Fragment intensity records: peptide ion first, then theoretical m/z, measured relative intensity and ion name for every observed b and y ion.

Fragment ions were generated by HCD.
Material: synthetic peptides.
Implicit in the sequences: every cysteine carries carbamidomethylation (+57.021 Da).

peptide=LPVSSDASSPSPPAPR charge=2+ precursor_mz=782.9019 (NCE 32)
(175.119 34) "y1"
(211.144 61) "b2"
(272.172 32) "y2"
(310.213 23) "b3"
(397.245 13) "b4"
(537.314 26) "y5"
(541.267 9) "y11(2+)"
(599.304 15) "b6"
(670.341 9) "b7"
(721.399 67) "y7"
(726.360 57) "y15(2+)"
(808.431 38) "y8"
(895.463 43) "y9"
(966.500 39) "y10"
(1081.527 52) "y11"
(1168.559 34) "y12"
(1255.591 100) "y13"
(1354.660 29) "y14"

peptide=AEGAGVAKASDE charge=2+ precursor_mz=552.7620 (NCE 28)
(148.060 17) "y1"
(201.087 85) "b2"
(258.108 64) "b3"
(263.087 17) "y2"
(329.146 19) "b4"
(350.119 4) "y3"
(386.167 6) "b5"
(421.157 6) "y4"
(452.722 2) "y10(2+)"
(479.235 3) "b11(2+)"
(485.235 8) "b6"
(517.243 3) "y11(2+)"
(549.251 25) "y5"
(620.289 96) "y6"
(684.367 2) "b8"
(719.357 20) "y7"
(755.405 4) "b9"
(776.378 96) "y8"
(842.437 7) "b10"
(847.416 14) "y9"
(904.437 100) "y10"
(957.464 9) "b11"
(1033.480 2) "y11"

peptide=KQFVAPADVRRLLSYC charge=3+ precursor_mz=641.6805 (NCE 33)
(179.048 14) "y1"
(257.161 8) "b2"
(342.112 5) "y2"
(404.229 4) "b3"
(429.144 2) "y3"
(484.261 1) "y7(2+)"
(503.298 3) "b4"
(533.795 100) "y8(2+)"
(542.228 1) "y4"
(556.814 1) "b10(2+)"
(574.335 4) "b5"
(591.308 2) "y9(2+)"
(626.827 1) "y10(2+)"
(634.865 1) "b11(2+)"
(671.388 1) "b6"
(675.353 14) "y11(2+)"
(710.872 18) "y12(2+)"
(760.406 26) "y13(2+)"
(811.413 1) "y6"
(833.940 75) "y14(2+)"
(857.452 5) "b8"
(897.970 39) "y15(2+)"
(1066.583 1) "y8"

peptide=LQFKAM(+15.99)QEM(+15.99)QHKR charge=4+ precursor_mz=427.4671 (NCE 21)
(175.119 1) "y1"
(220.640 1) "y3(2+)"
(242.150 10) "b2"
(303.214 1) "y2"
(358.187 1) "y5(2+)"
(373.839 1) "y8(3+)"
(397.518 1) "y9(3+)"
(422.708 1) "y6(2+)"
(440.217 3) "y10(3+)"
(440.273 1) "y3"
(486.738 1) "y7(2+)"
(489.239 100) "y11(3+)"
(511.583 1) "b12(3+)"
(531.926 24) "y12(3+)"
(560.255 1) "y8(2+)"
(568.331 1) "y4"
(595.774 8) "y9(2+)"
(659.821 1) "y10(2+)"
(702.824 1) "b11(2+)"
(715.367 1) "y5"
(733.356 1) "y11(2+)"

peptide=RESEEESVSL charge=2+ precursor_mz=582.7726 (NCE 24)
(132.102 13) "y1"
(219.134 98) "y2"
(286.151 1) "b2"
(316.138 1) "b5(2+)"
(318.202 4) "y3"
(373.183 1) "b3"
(380.659 1) "b6(2+)"
(405.234 2) "y4"
(424.175 10) "b7(2+)"
(473.709 7) "b8(2+)"
(502.226 2) "b4"
(517.225 34) "b9(2+)"
(534.277 1) "y5"
(631.268 4) "b5"
(760.311 12) "b6"
(847.343 29) "b7"
(946.411 100) "b8"
(1033.443 14) "b9"

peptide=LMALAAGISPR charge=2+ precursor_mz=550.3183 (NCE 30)
(175.119 2) "y1"
(245.132 55) "b2"
(272.172 6) "y2"
(300.677 1) "y6(2+)"
(316.169 63) "b3"
(336.195 1) "y7(2+)"
(359.204 17) "y3"
(392.737 1) "y8(2+)"
(429.253 6) "b4"
(472.288 11) "y4"
(493.776 1) "y10(2+)"
(500.290 4) "b5"
(529.309 54) "y5"
(571.327 2) "b6"
(600.346 72) "y6"
(628.349 2) "b7"
(671.383 99) "y7"
(784.468 43) "y8"
(855.505 100) "y9"
(986.545 10) "y10"

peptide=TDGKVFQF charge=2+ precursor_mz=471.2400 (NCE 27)
(166.086 100) "y1"
(217.082 57) "b2"
(274.103 2) "b3"
(294.145 10) "y2"
(324.671 3) "b6(2+)"
(388.701 8) "b7(2+)"
(402.198 6) "b4"
(441.213 6) "y3"
(501.267 16) "b5"
(540.282 1) "y4"
(648.335 22) "b6"
(668.377 3) "y5"
(725.398 68) "y6"
(776.394 28) "b7"
(840.425 26) "y7"

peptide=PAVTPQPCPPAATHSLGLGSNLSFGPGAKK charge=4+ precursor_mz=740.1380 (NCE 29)
(147.113 3) "y1"
(169.097 28) "b2"
(268.166 25) "b3"
(275.208 4) "y2"
(279.174 1) "y6(2+)"
(340.194 1) "y10(3+)"
(346.245 1) "y3"
(352.708 2) "y7(2+)"
(369.213 42) "b4"
(396.224 5) "y8(2+)"
(452.766 2) "y9(2+)"
(466.266 4) "b5"
(500.319 9) "y5"
(509.788 2) "y10(2+)"
(553.304 2) "y11(2+)"
(557.341 18) "y6"
(594.325 56) "b6"
(638.346 1) "y20(3+)"
(638.356 1) "y13(2+)"
(666.867 3) "y14(2+)"
(670.697 2) "y21(3+)"
(691.377 2) "b7"
(703.048 31) "y22(3+)"
(704.409 18) "y7"
(713.351 1) "b14(2+)"
(756.392 2) "y23(3+)"
(756.867 1) "b15(2+)"
(766.925 5) "y16(2+)"
(788.742 17) "y24(3+)"
(791.441 29) "y8"
(813.409 1) "b16(2+)"
(831.429 2) "y25(3+)"
(835.455 4) "y17(2+)"
(841.920 1) "b17(2+)"
(851.408 13) "b8"
(863.780 9) "y26(3+)"
(885.979 3) "y18(2+)"
(897.462 8) "y27(3+)"
(898.462 5) "b18(2+)"
(904.525 6) "y9"
(921.497 4) "y19(2+)"
(926.972 1) "b19(2+)"
(957.016 4) "y20(2+)"
(970.488 4) "b20(2+)"
(1005.542 22) "y21(2+)"
(1027.510 10) "b21(2+)"
(1054.068 100) "y22(2+)"
(1105.600 2) "y11"
(1134.084 3) "y23(2+)"
(1162.621 8) "y12"
(1182.610 35) "y24(2+)"
(1187.588 3) "b12"
(1275.706 1) "y13"
(1332.727 5) "y14"
(1445.811 2) "y15"
(1532.843 2) "y16"

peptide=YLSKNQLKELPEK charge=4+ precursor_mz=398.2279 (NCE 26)
(147.113 38) "y1"
(187.108 31) "y3(2+)"
(276.155 5) "y2"
(277.155 9) "b2"
(368.873 2) "b9(3+)"
(372.219 8) "y6(2+)"
(373.208 33) "y3"
(409.575 3) "y10(3+)"
(428.761 5) "y7(2+)"
(438.586 100) "y11(3+)"
(438.919 57) "b11(3+)"
(476.280 73) "y12(3+)"
(486.292 5) "y4"
(549.811 16) "y9(2+)"
(552.806 4) "b9(2+)"
(609.348 5) "b10(2+)"
(613.859 10) "y10(2+)"
(615.335 6) "y5"
(657.375 23) "y11(2+)"
(657.874 15) "b11(2+)"
(743.430 3) "y6"

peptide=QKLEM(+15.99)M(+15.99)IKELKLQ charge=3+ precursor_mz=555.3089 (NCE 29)
(147.076 91) "y1"
(257.161 3) "b2"
(260.160 42) "y2"
(370.245 8) "b3"
(379.742 15) "y6(2+)"
(388.255 13) "y3"
(436.284 3) "y7(2+)"
(509.802 9) "y8(2+)"
(582.294 2) "b9(2+)"
(583.320 31) "y9(2+)"
(638.836 21) "b10(2+)"
(647.841 44) "y10(2+)"
(702.883 3) "b11(2+)"
(704.383 100) "y11(2+)"
(758.477 20) "y6"
(768.430 9) "y12(2+)"
(871.561 4) "y7"
(906.442 3) "b7"

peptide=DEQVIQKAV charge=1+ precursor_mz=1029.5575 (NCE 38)
(245.077 36) "b2"
(317.218 10) "y3"
(373.135 100) "b3"
(472.204 32) "b4"
(585.288 3) "b5"
(912.479 2) "b8"

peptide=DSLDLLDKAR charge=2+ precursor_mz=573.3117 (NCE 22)
(175.119 13) "y1"
(203.066 18) "b2"
(246.156 10) "y2"
(316.150 10) "b3"
(358.227 13) "y6(2+)"
(374.251 61) "y3"
(415.740 21) "y7(2+)"
(431.177 41) "b4"
(472.282 63) "y8(2+)"
(489.278 38) "y4"
(515.798 100) "y9(2+)"
(544.261 24) "b5"
(602.362 54) "y5"
(657.345 11) "b6"
(715.446 34) "y6"
(772.372 18) "b7"
(830.473 43) "y7"
(900.467 1) "b8"
(943.557 6) "y8"
(971.504 4) "b9"

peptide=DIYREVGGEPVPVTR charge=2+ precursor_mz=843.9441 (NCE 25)
(175.119 14) "y1"
(472.288 9) "y4"
(548.283 7) "b4"
(668.409 34) "y6"
(677.325 4) "b5"
(729.889 3) "y13(2+)"
(786.431 100) "y14(2+)"
(911.495 8) "y9"
(1010.563 8) "y10"
(1019.479 20) "b9"
(1139.605 5) "y11"
(1215.600 11) "b11"